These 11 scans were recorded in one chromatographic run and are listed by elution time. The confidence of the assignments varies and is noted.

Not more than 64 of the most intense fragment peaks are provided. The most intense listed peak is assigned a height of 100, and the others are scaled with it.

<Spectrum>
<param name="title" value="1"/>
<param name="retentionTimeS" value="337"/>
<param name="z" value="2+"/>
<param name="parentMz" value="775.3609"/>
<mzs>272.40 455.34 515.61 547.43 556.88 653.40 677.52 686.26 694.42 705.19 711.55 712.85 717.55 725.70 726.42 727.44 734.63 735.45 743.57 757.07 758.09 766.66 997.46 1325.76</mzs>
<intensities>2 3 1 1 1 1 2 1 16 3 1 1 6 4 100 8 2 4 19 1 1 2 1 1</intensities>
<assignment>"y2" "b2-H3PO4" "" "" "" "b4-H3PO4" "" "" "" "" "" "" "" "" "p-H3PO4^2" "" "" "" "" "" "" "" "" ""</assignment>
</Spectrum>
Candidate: (tmt)-RS(ph)PTHEM(ox)NPR
Confidence in the match: high, 90%
Other contenders: nothing close
Mods: a TMT 6/10/11-plex tag on the N-terminus, phosphorylation on S2 and oxidation on M7
Theoretical neutral mass: 1548.7071 Da

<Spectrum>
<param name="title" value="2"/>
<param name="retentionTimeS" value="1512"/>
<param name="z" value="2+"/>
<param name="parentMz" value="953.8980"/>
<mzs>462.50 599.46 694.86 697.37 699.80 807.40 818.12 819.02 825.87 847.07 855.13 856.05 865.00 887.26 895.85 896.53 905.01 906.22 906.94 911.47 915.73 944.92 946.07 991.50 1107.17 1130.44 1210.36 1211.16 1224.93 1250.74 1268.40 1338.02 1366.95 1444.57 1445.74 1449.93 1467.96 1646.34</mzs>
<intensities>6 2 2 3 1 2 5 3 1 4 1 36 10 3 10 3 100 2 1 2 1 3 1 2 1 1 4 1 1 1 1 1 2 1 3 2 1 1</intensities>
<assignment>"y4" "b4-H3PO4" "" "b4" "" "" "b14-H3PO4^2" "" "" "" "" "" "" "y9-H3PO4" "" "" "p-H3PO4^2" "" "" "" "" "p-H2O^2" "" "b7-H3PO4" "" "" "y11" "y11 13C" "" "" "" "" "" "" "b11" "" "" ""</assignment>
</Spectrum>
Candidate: (tmt)-SGS(ph)RPQS(ph)PSGDAESR
Confidence in the match: very low, 30%
Other contenders: (tmt)-S(ph)GSRPQS(ph)PSGDAESR, very low, 25%; (tmt)-SGS(ph)RPQSPS(ph)GDAESR, very low, 15%; (tmt)-S(ph)GSRPQSPS(ph)GDAESR, very low, 10%
The fragments leave the site open.

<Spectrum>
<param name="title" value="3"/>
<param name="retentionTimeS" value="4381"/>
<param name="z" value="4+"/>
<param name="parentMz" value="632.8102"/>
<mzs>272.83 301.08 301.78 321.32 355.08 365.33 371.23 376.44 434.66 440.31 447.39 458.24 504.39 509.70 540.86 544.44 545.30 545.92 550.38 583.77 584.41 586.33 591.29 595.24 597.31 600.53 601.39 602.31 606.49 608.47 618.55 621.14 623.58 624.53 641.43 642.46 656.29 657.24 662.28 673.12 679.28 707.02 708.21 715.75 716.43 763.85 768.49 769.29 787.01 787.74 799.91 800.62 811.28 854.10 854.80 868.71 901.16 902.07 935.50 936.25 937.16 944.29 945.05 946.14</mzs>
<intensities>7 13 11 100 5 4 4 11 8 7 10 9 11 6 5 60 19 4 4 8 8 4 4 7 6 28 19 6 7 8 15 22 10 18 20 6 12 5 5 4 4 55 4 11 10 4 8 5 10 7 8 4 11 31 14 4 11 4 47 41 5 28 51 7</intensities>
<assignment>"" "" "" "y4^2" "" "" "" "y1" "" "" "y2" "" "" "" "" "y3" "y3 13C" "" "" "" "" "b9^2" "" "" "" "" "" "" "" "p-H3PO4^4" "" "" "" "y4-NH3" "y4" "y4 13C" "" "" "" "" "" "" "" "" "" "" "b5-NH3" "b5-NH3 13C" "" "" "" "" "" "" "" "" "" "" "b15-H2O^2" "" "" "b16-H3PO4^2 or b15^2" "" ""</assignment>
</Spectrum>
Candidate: (tmt)-RSSQPSPTTVPAS(ph)DS(ph)PPAK(tmt)
Confidence in the match: low, 50%
Other contenders: (tmt)-RSSQPS(ph)PTT(ph)VPASDSPPAK(tmt), very low, 10%; (tmt)-RSSQPS(ph)PT(ph)TVPASDSPPAK(tmt), very low, 10%
The fragments leave the site open.

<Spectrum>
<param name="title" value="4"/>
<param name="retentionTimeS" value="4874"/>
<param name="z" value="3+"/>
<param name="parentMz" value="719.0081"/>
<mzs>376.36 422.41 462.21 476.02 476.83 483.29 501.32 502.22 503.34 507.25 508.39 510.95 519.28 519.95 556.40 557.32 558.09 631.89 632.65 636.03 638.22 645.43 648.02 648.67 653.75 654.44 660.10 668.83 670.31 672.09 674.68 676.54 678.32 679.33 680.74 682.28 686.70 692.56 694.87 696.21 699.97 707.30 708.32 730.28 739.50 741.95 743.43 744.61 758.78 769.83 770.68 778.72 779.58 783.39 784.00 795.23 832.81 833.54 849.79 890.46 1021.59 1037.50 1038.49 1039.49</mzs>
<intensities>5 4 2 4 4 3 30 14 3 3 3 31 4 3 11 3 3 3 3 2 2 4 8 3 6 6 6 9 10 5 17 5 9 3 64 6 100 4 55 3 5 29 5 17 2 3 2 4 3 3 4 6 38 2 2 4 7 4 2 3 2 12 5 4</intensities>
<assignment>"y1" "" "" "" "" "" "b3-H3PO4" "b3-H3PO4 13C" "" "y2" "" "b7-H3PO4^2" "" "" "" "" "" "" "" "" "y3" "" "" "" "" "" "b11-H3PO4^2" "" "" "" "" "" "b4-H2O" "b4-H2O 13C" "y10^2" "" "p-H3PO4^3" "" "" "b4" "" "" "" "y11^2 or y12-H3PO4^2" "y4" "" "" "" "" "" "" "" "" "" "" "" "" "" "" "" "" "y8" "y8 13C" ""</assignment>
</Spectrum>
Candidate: (tmt)-TST(ph)PVRS(ph)PGGSTMMK(tmt)
Confidence in the match: very low, 25%
Other contenders: (tmt)-TST(ph)PVRSPGGS(ph)TMMK(tmt), very low, 20%; (tmt)-TS(ph)TPVRS(ph)PGGSTMMK(tmt), very low, 15%; (tmt)-TS(ph)TPVRSPGGS(ph)TMMK(tmt), very low, 10%
The fragments leave the site open.

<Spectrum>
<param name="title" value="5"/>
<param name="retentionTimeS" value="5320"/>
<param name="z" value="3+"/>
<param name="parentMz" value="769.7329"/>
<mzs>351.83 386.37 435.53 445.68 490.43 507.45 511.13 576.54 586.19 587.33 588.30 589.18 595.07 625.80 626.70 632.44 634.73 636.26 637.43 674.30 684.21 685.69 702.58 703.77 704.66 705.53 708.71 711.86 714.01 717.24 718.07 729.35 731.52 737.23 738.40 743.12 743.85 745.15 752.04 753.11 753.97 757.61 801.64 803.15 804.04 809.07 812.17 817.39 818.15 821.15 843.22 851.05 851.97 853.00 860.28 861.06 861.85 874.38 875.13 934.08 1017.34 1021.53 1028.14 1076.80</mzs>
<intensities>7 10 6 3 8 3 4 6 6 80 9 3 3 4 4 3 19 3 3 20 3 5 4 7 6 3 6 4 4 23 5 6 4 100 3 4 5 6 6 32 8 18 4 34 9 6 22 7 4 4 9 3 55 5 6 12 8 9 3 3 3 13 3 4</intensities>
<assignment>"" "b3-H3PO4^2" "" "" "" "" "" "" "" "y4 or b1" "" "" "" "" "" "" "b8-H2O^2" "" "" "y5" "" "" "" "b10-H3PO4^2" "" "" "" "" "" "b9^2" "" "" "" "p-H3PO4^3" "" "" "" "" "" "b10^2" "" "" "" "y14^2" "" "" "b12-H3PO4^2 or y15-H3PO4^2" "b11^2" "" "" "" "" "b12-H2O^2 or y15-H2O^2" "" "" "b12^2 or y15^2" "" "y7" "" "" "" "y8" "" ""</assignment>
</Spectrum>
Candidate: (tmt)-K(tmt)DS(ph)GSSSVFAESPGGK(tmt)
Confidence in the match: low, 40%
Other contenders: (tmt)-K(tmt)DSGSS(ph)SVFAESPGGK(tmt), very low, 25%; (tmt)-K(tmt)DSGS(ph)SSVFAESPGGK(tmt), very low, 20%; (tmt)-K(tmt)DSGSSS(ph)VFAESPGGK(tmt), very low, 15%
The fragments leave the site open.

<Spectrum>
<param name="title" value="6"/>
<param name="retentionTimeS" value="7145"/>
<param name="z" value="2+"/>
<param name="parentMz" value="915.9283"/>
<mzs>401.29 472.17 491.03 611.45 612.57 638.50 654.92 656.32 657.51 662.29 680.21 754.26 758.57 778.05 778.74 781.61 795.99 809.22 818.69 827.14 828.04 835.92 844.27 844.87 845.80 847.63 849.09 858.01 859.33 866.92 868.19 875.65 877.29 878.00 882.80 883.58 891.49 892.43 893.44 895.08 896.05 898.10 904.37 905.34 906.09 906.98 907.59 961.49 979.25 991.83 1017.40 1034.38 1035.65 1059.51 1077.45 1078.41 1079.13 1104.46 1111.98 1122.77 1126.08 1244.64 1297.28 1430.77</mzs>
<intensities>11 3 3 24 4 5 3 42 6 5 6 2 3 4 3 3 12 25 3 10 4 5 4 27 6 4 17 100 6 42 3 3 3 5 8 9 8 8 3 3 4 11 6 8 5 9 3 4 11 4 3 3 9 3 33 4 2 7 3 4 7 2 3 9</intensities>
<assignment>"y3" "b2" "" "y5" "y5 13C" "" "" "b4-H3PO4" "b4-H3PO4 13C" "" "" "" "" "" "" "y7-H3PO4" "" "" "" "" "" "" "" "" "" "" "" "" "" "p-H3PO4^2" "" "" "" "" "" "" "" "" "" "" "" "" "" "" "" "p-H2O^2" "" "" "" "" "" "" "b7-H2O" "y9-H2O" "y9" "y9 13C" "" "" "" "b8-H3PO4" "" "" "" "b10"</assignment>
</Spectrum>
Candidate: (tmt)-LETT(ph)PTTS(ph)PLPER
Confidence in the match: moderate, 75%
Other contenders: (tmt)-LETT(ph)PTT(ph)SPLPER, very low, 10%; (tmt)-LET(ph)TPTTS(ph)PLPER, very low, 5%
The fragments leave the site open.

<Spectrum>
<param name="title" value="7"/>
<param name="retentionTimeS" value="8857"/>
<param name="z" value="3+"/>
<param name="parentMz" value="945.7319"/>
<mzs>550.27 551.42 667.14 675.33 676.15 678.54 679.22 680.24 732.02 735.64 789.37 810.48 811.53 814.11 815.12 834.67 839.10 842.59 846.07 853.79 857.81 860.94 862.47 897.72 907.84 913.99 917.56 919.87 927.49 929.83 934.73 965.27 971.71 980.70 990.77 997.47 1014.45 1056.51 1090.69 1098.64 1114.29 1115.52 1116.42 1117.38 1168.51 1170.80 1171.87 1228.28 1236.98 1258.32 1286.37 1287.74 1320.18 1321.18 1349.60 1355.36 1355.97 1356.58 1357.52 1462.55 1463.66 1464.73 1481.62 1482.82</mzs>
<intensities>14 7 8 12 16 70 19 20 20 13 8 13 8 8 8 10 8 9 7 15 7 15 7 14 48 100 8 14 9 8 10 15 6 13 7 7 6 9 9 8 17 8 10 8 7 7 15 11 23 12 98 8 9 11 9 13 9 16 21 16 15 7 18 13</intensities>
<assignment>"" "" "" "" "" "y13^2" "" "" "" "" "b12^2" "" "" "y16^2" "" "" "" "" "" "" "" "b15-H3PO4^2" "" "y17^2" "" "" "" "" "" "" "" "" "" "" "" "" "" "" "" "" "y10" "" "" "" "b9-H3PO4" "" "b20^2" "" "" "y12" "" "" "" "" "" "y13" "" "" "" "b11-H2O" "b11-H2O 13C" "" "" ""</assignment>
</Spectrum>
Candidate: (tmt)-TLSQS(ph)SES(ph)GTLPSGPPGHTMEVSC(cam)
Confidence in the match: very low, 10%
Other contenders: (tmt)-TLS(ph)QSSES(ph)GTLPSGPPGHTMEVSC(cam), very low, 10%; (tmt)-TLSQSS(ph)ES(ph)GTLPSGPPGHTMEVSC(cam), very low, 10%; (tmt)-TLSQS(ph)S(ph)ESGTLPSGPPGHTMEVSC(cam), very low, 10%
The fragments leave the site open.

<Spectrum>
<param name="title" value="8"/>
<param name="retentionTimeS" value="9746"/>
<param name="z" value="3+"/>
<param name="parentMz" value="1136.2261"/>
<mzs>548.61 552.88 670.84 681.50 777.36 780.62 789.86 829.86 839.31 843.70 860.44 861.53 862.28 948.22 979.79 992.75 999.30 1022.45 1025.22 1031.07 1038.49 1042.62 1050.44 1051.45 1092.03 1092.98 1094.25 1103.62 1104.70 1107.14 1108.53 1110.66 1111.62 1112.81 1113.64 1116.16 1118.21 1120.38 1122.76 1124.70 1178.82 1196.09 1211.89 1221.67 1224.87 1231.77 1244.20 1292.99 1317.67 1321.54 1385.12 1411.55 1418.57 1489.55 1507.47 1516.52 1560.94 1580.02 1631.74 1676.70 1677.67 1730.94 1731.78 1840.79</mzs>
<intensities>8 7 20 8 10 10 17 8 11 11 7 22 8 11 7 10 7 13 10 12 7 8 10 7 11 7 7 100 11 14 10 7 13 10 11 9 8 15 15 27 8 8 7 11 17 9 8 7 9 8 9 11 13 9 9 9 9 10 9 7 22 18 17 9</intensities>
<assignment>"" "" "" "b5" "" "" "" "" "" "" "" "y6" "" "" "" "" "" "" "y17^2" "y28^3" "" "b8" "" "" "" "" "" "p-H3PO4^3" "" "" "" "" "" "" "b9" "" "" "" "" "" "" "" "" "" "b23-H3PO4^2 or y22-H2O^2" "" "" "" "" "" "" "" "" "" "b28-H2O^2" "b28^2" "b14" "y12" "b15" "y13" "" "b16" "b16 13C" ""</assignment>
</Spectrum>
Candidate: (tmt)-SPPVAMETASTGMAAVPDALDHS(ph)PSSTLK(tmt)
Confidence in the match: high, 85%
Other contenders: nothing close
Mods: a TMT 6/10/11-plex tag on the N-terminus, phosphorylation on S23 and a TMT 6/10/11-plex tag on K29
Theoretical neutral mass: 3405.6603 Da

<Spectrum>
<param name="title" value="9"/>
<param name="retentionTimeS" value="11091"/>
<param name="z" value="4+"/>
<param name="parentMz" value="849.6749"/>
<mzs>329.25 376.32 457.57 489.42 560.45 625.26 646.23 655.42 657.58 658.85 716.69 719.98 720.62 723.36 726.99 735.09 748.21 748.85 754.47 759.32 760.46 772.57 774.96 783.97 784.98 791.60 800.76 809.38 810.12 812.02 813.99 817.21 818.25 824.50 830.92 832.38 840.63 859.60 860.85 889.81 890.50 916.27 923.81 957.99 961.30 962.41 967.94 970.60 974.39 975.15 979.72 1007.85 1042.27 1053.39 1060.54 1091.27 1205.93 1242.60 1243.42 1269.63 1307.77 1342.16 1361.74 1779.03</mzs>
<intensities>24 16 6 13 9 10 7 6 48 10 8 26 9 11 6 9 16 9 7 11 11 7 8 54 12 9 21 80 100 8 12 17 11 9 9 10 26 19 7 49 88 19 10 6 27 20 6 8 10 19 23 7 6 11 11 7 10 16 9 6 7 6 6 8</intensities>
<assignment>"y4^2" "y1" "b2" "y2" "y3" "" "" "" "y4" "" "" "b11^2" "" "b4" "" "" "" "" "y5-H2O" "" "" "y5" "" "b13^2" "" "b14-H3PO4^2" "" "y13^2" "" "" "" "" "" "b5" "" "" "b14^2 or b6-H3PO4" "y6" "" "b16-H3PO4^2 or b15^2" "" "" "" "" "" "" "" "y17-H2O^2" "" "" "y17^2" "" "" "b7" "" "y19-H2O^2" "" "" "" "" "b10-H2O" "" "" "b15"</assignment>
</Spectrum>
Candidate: (tmt)-QVS(ph)VTNDGSQLGALVPSEC(cam)GDLSDPALK(tmt)
Confidence in the match: high, 85%
Other contenders: (tmt)-QVSVT(ph)NDGSQLGALVPSEC(cam)GDLSDPALK(tmt), very low, 10%; (tmt)-QVSVTNDGS(ph)QLGALVPSEC(cam)GDLSDPALK(tmt), very low, 5%
The fragments leave the site open.
Mods: a TMT 6/10/11-plex tag on the N-terminus, phosphorylation on S3, carbamidomethylation on C19 and a TMT 6/10/11-plex tag on K28
Theoretical neutral mass: 3394.6733 Da

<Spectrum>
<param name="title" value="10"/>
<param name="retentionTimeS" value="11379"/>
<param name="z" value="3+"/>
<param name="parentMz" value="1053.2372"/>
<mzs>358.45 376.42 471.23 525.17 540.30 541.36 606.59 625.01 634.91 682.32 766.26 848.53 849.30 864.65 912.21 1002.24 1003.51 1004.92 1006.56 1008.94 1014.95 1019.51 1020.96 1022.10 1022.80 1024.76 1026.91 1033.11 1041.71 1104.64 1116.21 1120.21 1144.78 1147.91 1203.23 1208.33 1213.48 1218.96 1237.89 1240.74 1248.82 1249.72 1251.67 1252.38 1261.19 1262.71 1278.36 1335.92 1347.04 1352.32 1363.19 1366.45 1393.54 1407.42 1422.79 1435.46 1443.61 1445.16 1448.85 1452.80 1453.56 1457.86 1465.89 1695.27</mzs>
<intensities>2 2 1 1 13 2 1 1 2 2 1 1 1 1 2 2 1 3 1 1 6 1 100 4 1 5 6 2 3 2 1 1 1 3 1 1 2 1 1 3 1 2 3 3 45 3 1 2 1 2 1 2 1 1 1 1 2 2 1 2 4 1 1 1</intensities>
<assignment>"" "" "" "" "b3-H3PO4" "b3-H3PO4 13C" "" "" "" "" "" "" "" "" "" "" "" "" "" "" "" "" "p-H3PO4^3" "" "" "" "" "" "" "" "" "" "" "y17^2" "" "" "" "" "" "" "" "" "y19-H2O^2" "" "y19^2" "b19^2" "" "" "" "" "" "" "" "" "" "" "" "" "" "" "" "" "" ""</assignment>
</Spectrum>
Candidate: (tmt)-QLS(ph)PESLGTLQFGELSLGK(tmt)EEK(tmt)
Confidence in the match: moderate, 80%
Other contenders: (tmt)-QLSPES(ph)LGTLQFGELSLGK(tmt)EEK(tmt), very low, 10%; (tmt)-QLSPESLGT(ph)LQFGELSLGK(tmt)EEK(tmt), very low, 10%
The fragments leave the site open.

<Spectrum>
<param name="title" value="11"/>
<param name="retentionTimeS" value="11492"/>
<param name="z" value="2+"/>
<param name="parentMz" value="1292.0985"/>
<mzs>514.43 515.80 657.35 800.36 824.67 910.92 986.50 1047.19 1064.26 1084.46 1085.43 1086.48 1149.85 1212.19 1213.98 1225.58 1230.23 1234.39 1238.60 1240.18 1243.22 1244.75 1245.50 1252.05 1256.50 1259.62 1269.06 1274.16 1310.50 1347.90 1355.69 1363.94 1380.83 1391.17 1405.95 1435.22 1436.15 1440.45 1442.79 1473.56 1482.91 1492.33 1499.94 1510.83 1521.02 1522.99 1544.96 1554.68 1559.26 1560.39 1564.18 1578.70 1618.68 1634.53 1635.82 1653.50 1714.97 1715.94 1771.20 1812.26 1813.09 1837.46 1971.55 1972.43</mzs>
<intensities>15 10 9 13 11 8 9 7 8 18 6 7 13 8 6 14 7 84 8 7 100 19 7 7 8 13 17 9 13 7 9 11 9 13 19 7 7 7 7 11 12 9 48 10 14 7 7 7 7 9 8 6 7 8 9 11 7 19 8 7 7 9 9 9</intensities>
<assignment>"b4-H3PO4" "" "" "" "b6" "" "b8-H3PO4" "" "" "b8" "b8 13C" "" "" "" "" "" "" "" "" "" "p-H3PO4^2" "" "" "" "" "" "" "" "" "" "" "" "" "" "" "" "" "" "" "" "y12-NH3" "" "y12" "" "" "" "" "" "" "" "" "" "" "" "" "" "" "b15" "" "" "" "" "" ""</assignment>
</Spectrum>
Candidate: (tmt)-GASS(ph)PDMEPSYGGGLFDMVK(tmt)
Confidence in the match: moderate, 80%
Other contenders: (tmt)-GAS(ph)SPDMEPSYGGGLFDMVK(tmt), very low, 10%
The fragments leave the site open.

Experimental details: The sample analysed here came from Mus musculus. The study asks how striatal RasGRP1 contributes to L-DOPA-induced dyskinesia in a 6-hydroxydopamine lesioned mouse model of Parkinson disease. Striatum from wild type and RasGRP1 knockout mice treated with L-DOPA was analysed by TMT-labelled phosphoproteomics, with both genotypes multiplexed in each plex. Sample conditions: material: striatum; treatment: L-DOPA; extract: phosphopeptide enrichment (Fe-NTA). The proteins had been digested by trypsin. Acquisition: CID on Orbitrap Fusion. MS2 resolution: low (0.5 m/z tolerance).